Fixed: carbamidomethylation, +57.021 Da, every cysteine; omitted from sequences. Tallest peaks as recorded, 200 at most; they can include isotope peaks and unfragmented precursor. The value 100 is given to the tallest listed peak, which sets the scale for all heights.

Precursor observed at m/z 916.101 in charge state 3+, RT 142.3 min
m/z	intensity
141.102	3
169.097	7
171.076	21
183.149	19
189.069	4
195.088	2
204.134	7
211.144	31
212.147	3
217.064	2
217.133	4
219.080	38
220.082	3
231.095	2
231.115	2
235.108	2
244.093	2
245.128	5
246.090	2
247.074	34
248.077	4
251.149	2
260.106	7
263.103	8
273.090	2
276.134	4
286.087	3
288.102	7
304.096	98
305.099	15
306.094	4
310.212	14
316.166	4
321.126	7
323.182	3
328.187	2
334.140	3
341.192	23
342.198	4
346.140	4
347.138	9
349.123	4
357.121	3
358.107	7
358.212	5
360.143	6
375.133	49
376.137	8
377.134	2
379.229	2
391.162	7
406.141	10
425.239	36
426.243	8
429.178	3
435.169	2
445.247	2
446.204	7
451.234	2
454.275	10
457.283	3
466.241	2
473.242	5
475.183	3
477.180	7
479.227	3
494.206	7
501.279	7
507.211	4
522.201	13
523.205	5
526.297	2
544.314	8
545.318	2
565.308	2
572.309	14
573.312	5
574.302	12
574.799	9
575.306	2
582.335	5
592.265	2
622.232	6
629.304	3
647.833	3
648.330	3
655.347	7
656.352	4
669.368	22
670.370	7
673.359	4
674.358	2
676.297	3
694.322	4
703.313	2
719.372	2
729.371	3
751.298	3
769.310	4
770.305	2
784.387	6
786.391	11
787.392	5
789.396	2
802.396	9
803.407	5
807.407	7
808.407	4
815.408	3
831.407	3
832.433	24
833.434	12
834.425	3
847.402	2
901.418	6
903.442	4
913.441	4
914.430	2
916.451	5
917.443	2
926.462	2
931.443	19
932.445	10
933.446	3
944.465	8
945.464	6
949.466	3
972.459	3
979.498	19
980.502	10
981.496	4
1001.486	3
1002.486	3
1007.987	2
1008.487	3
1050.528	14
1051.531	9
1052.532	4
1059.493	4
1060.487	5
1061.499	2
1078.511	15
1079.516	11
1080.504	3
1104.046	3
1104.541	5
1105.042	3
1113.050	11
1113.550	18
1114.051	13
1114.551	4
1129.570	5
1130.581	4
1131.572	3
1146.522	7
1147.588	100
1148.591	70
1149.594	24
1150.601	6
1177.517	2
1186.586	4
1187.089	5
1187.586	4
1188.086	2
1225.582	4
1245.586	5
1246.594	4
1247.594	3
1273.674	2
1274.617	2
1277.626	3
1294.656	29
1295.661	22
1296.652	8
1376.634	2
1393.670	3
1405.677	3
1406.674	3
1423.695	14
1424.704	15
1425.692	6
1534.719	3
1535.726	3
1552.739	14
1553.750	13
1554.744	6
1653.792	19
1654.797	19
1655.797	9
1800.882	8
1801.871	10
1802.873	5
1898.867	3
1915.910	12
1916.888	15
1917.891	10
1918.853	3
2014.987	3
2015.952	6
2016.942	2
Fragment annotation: 141.102 is int(PA-CO), 169.097 is int(PA), 183.149 is int(PL-CO), 189.069 is int(MG), 195.088 is int(HG), 204.134 is y2, 211.144 is int(PL), 212.147 is int(PL) iso1, 217.133 is int(FP-CO), 219.080 is a2, 220.082 is a2 iso1, 235.108 is int(DF-CO), 245.128 is int(FP), 247.074 is b2, 248.077 is b2 iso1, 251.149 is int(LH), 260.106 is int(MGA), 263.103 is int(DF), 276.134 is int(GAF), 286.087 is b3-H2O, 304.096 is b3, 305.099 is b3 iso1, 310.212 is int(PLV), 316.166 is int(AFP), 323.182 is y3-H2O, 328.187 is int(LVD), 341.192 is y3, 342.198 is y3 iso1, 347.138 is a4, 357.121 is b4-H2O, 358.212 is int(FPL), 375.133 is b4, 376.137 is b4 iso1, 425.239 is int(PLVD), 426.243 is int(PLVD) iso1, 454.275 is y4, 457.283 is int(FPLV), 466.241 is int(SQLH), 479.227 is int(PAFY), 494.206 is a5, 507.211 is int(FTEE), 522.201 is b5, 523.205 is b5 iso1, 565.308 is y5-NH3, 572.309 is int(PLVDF), 573.312 is int(PLVDF) iso1, 574.302 is y10²⁺, 574.799 is y10²⁺ iso1, 575.306 is y10²⁺ iso2, 582.335 is y5, 647.833 is y11²⁺, 648.330 is y11²⁺ iso1, 669.368 is y6, 670.370 is y6 iso1, 673.359 is int(PLVDFT), 674.358 is int(PLVDFT) iso1, 694.322 is int(PAFYSQ), 803.407 is a8, 815.408 is y7-NH3, 831.407 is b8, 832.433 is y7, 833.434 is y7 iso1, 979.498 is y8, 980.502 is y8 iso1, 1007.987 is y17²⁺, 1008.487 is y17²⁺ iso1, 1050.528 is y9, 1051.531 is y9 iso1, 1052.532 is y9 iso2, 1104.046 is y19-H2O²⁺, 1104.541 is y19-H2O²⁺ iso1, 1105.042 is y19-H2O²⁺ iso2, 1113.050 is y19²⁺, 1113.550 is y19²⁺ iso1, 1114.051 is y19²⁺ iso2, 1114.551 is y19²⁺ iso3, 1129.570 is y10-H2O, 1130.581 is y10-H2O iso1, 1147.588 is y10, 1148.591 is y10 iso1, 1149.594 is y10 iso2, 1150.601 is y10 iso3, 1186.586 is y20²⁺, 1187.089 is y20²⁺ iso1, 1187.586 is y20²⁺ iso2, 1188.086 is y20²⁺ iso3, 1277.626 is y11-NH3, 1294.656 is y11, 1295.661 is y11 iso1, 1405.677 is y12-H2O, 1406.674 is y12-H2O iso1, 1423.695 is y12, 1424.704 is y12 iso1, 1534.719 is y13-H2O, 1535.726 is y13-NH3, 1552.739 is y13, 1553.750 is y13 iso1, 1554.744 is y13 iso2, 1653.792 is y14, 1654.797 is y14 iso1, 1655.797 is y14 iso2, 1898.867 is y16-NH3
Candidates:
1. DMGAFPLVDFTEEFPAFYSQLHGK - high, 99%
Modified residues: none; Chemical formula: C129H180N28O37S; Share of listed intensity explained: 71%; Protein match: Transcriptional regulator (LysR family) (lysR, Q6MNZ2); Taxon: Bdellovibrio bacteriovorus; Measured neutral mass: 2745.281 Da

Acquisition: Proteins were proteolysed with trypsin. Method used for fragmentation: HCD.